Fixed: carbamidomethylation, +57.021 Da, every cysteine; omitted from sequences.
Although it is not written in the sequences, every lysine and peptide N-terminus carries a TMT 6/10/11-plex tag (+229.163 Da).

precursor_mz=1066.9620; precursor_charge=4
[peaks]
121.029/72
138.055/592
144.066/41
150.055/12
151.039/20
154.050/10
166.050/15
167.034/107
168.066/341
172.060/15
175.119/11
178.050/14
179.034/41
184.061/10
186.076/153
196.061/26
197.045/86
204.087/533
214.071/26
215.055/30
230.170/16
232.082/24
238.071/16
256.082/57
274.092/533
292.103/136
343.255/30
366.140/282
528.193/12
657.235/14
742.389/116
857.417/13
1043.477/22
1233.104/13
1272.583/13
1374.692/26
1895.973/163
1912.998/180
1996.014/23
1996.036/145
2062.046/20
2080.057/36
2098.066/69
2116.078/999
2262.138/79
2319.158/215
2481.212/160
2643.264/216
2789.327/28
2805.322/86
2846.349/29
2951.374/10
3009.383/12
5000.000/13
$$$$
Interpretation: LAN(+2350.83)LTQGEDQYYLR as its M+1 isotope
ID confidence: highly likely
Mods: an N-glycan of composition HexNAc4Hex5Fuc1NeuAc2 on N3
Formula: C172[13C]4H280N27[15N]O92
Theoretical neutral mass: 4262.8197 Da
Explained intensity: 81%
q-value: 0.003
Source protein: Clusterin (CLU, P10909)
Residues: 372-385
Observed mass: 4263.819 Da (M+1 peak)
Explained peaks: HexNAc fragment oxonium = 138.055; HexNAc fragment oxonium = 144.066; HexNAc-2H2O oxonium = 168.066; y1 = 175.119; HexNAc-H2O oxonium = 186.076; HexNAc oxonium = 204.087; tag ion = 230.170; NeuAc-H2O oxonium = 274.092; NeuAc oxonium = 292.103; b1 = 343.255; HexHexNAc oxonium = 366.140; Hex2HexNAc oxonium = 528.193; HexHexNAcNeuAc oxonium = 657.235; y5 = 742.389; y6 = 857.417; y8 = 1043.477; Y2+Fuc++ = 1233.104; y10 = 1272.583; Y0 = 1912.998; Y1 = 2116.078; Y1+Fuc = 2262.138; Y2 = 2319.158; Y3 = 2481.212; Y4 = 2643.264; Y5 = 2805.322

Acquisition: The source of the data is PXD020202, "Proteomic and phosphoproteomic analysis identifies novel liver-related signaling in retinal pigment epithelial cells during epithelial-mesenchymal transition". In terms of species, the sample is from Homo sapiens. Experimental condition: strain: hiPSC-derived retinal pigment epithelium (from IMR-90 fibroblast iPSCs); material: cells. Peptides were produced with trypsin as the protease. The measurements were made on Q Exactive. Note that fragments of known charge are reported as if singly charged.